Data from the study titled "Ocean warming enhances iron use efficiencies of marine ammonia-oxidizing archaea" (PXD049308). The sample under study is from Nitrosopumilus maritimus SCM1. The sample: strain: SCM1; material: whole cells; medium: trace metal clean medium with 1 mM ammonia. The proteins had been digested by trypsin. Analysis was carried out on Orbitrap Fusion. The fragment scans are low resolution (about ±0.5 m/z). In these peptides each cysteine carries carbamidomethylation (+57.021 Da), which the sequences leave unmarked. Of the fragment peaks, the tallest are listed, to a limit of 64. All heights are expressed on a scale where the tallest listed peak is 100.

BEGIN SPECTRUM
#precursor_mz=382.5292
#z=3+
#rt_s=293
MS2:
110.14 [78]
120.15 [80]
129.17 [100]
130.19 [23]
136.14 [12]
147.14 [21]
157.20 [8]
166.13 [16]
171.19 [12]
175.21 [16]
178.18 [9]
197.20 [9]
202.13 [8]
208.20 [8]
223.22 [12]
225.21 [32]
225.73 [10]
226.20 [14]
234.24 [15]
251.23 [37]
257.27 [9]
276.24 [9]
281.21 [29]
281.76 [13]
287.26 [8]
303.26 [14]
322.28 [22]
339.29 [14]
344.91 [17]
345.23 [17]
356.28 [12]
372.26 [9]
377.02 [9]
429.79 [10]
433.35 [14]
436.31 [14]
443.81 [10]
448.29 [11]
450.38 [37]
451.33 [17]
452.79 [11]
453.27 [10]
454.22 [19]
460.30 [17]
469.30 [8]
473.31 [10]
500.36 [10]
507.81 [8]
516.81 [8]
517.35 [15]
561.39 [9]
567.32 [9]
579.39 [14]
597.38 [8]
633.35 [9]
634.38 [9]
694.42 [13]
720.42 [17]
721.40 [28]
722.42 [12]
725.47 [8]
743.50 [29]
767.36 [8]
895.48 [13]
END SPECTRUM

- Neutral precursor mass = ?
  1144.566 Da; that is (m/z − 1.00728) times 3.

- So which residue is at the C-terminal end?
  Lysine (K)

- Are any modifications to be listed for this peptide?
  None.

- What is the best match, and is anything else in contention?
  LHSNDEFRK
ID confidence: 99%
Also possible: none close

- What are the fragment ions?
  y1-H2O	129.17
immonium F	120.15
immonium H	110.14
b2	251.23
y3	450.38
y1	147.14
y3-NH3	433.35
y2	303.26
y4	579.39
y5	694.42
y7	895.48
a2	223.22
y7^2	448.29
b8^2	500.36
b5	567.32
y8^2	516.81

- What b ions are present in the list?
  b2, b5 and b8.

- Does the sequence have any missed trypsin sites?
  Cleavage was missed after R8, for a total of 1.

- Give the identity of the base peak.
  At m/z 129.17: y1-H2O, corresponding to the last residue (K), charge 1+ after loss of water.